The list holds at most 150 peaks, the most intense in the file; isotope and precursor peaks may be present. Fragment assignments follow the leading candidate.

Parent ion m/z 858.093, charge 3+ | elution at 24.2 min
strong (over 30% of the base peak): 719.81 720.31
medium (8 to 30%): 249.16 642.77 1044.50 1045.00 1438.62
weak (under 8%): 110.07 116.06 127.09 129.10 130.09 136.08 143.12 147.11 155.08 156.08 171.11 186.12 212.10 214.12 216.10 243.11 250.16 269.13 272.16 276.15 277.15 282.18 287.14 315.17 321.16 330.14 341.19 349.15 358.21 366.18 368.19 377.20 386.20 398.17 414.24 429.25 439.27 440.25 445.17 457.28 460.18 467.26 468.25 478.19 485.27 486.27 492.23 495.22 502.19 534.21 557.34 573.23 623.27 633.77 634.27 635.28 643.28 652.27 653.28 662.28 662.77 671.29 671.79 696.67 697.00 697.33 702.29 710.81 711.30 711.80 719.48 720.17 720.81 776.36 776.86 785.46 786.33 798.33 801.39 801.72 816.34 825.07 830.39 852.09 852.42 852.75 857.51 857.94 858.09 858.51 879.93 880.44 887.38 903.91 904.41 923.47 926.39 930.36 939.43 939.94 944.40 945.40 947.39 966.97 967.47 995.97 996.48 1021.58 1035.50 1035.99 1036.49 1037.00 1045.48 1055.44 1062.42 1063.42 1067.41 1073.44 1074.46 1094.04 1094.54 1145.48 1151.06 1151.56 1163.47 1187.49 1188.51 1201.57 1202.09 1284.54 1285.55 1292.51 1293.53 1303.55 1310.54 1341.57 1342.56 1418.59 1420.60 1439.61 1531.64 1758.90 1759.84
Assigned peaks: y1 156.08; y2 243.11; y3 330.14; y4 445.17; y5 502.19; y6 573.23; y9 930.36; y10 1067.41; y10++ 534.21; y12 1303.55; y12++ 652.27; y13 1418.59; y14 1531.64; y15++ 830.39; y16++ 903.91; y17++ 939.43; y18++ 995.97; y19++ 1044.50; y20++ 1094.04; y21++ 1151.06; y22++ 1201.57; y22+++ 801.39; y23+++ 825.07; b2 171.11; b3 272.16; b4 386.20; b5 485.27; y19-H2O++ 1035.50; y19-NH3++ 1035.99; b4-H2O 368.19; b5-H2O 467.26; b5-NH3 468.25; a2 143.12; a4 358.21; a5 457.28; prec-H2O+++ 852.09; prec-NH3+++ 852.42; prec+++ 858.09; imm. H 110.07; b5 iso1 486.27; y22+++ iso1 801.72; prec-NH3+++ iso1 852.75; y16++ iso1 904.41; y18++ iso1 996.48; y19++ iso1 1045.00; y20++ iso1 1094.54; y21++ iso1 1151.56
Interpretation: VATNVPLAFKIDHVHNNEAGN[Deamidated]SSH
Posterior probability: 0.80
Alternative assignments: another sequence or form [0.20]

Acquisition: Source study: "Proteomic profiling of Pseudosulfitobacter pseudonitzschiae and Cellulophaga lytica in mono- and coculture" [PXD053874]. Species in the dataset: Cellulophaga lytica and Pseudosulfitobacter pseudonitzschiae. Experimental condition: material: cells from agar colonies; medium: RMAR agar (1.2% agar). Digestion enzyme: trypsin. Run on Orbitrap Exploris 480, fragmented with HCD.